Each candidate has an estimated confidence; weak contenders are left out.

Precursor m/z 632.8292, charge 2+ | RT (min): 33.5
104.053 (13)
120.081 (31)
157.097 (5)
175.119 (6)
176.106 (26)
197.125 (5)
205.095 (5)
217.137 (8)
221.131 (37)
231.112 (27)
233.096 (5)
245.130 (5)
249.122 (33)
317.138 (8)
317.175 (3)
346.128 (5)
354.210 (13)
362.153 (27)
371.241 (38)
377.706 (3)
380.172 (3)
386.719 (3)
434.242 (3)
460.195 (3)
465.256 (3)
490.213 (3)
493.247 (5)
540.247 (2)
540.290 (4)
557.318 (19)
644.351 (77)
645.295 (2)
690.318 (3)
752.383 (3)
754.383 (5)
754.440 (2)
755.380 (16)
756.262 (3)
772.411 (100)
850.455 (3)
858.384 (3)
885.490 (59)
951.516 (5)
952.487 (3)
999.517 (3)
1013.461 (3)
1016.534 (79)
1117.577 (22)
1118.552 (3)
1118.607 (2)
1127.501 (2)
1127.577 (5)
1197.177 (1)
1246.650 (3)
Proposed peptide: FTMLQSWPVR
Chance of being right: 0.99
Elemental formula: C59H89N15O14S; Monoisotopic mass: 1263.6434 Da; Precursor mass error: +0.3 ppm; Matched intensity: 84%; Source protein: V-type proton ATPase catalytic subunit A (LOC101513091, A0A1S2YNS0); Organism: Cicer arietinum
Fragment matches: 104.053 -> imm. M, 120.081 -> imm. F, 175.119 -> y1, 217.137 -> internal ML-CO, 221.131 -> a2, 231.112 -> b2-H2O, 233.096 -> internal TM, 245.130 -> internal ML, 249.122 -> b2, 354.210 -> y3-NH3, 362.153 -> b3-H2O, 371.241 -> y3, 377.706 -> y6-H2O++, 434.242 -> y7-H2O++, 493.247 -> b4, 540.290 -> y4-NH3, 557.318 -> y4, 644.351 -> y5, 690.318 -> b6-H2O, 755.380 -> y6-NH3, 772.411 -> y6, 885.490 -> y7, 999.517 -> y8-NH3, 1016.534 -> y8, 1117.577 -> y9

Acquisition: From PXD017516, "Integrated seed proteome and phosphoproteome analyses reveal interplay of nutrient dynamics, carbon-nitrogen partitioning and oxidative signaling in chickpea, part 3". The analysed material came from Cicer arietinum. The sample was digested using trypsin. Mass spectrometer used: TripleTOF 6600.